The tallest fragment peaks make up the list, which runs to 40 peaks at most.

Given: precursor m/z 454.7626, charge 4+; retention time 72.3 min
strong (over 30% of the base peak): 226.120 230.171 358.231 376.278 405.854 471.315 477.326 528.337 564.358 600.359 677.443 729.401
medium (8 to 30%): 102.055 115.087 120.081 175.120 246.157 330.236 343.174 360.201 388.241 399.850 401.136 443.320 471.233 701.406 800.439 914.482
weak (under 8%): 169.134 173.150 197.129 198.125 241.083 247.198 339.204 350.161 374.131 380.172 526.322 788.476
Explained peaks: 358.231 (b1); 564.358 (y3); 471.315 (b2); 226.120 (internal PQ); 477.326 (y2); 729.401 (b4); 600.359 (b3); 376.278 (y1); 230.171 (cleaved tag); 677.443 (y4); 914.482 (b6); 800.439 (b5); 330.236 (a1); 102.055 (immonium E); 443.320 (a2); 701.406 (a4); 198.125 (internal PQ-CO); 339.204 (internal PQL); 788.476 (y5-NH3)
Possible identities:
1) (tmt)-QLEEANPQLSTK(tmt)	confident
Mods: a TMT 6/10/11-plex tag on the N-terminus and a TMT 6/10/11-plex tag on K12; Chemical formula: C73[13C]8H136N18[15N]2O26; Mass error: +3.8 ppm; Share of listed intensity explained: 72%; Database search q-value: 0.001; Protein: Carbon monoxide dehydrogenase (Dhaf_2798, B8FXA3); Location: 527-538; Taxon: Desulfitobacterium hafniense; Residues whose order the peaks leave open: P7-Q8

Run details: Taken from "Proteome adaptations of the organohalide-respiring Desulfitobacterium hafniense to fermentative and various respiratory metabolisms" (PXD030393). The biological source of the sample is Desulfitobacterium hafniense DCB-2. Conditions of this sample: strain: DCB-2; material: cells; extract: OFF-Gel peptide fraction; fraction: 02. Cleavage enzyme: trypsin. Fragmentation was carried out by HCD, with Orbitrap Fusion Lumos as the instrument.